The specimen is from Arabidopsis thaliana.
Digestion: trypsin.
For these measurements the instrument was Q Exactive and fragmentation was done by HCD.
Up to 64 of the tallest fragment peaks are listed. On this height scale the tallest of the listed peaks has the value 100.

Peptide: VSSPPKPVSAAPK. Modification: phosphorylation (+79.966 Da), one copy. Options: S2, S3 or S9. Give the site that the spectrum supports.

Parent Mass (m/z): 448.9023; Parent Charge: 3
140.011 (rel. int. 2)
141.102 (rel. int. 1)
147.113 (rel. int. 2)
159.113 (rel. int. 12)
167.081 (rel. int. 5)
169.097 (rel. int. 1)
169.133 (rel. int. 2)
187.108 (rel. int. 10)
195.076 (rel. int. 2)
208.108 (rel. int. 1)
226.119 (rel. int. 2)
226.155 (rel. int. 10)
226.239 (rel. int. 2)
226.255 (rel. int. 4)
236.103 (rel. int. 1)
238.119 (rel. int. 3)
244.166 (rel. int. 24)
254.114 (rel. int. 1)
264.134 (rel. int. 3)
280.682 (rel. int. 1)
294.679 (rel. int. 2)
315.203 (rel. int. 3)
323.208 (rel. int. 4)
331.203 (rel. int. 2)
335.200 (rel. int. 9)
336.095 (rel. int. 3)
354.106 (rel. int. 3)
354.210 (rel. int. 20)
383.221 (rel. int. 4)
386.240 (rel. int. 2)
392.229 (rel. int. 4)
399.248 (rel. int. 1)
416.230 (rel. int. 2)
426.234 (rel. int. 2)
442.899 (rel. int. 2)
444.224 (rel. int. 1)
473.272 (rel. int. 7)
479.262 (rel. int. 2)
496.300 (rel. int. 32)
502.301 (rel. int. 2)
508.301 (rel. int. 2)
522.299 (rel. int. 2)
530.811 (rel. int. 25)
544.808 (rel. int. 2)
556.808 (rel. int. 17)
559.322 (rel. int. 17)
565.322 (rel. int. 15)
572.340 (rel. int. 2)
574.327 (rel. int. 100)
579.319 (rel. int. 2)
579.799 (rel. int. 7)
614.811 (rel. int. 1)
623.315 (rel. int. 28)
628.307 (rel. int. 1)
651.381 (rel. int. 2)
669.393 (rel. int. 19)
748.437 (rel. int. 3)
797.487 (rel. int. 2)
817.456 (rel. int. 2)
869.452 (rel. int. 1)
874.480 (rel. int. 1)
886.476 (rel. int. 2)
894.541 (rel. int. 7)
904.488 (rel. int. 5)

The site that agrees with b2 at 187.108 and y11^2 at 579.799 is S3 and not S2. The evidence from y7^2 at 335.200, y10^2 at 496.300 and y7 at 669.393 fits S3 and not S9. The site is S3, that is, VSS(+79.97)PPKPVSAAPK.

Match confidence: 0.99
Fragment ions:
147.11	y1
159.11	a2
169.10	b2-18
187.11	b2
226.16	y2-18
244.17	y2
315.20	y3
323.21	internal PPK
331.20	y10^3
335.20	y7^2
336.10	b3-18
354.11	b3
386.24	y4
399.25	y8^2
426.23	internal PVSAA
442.90	p-18^3
473.27	y5
496.30	y10^2
530.81	y11-98^2
572.34	y6
574.33	y12-98^2
579.80	y11^2
623.32	y12^2
651.38	y7-18
669.39	y7
797.49	y8
894.54	y9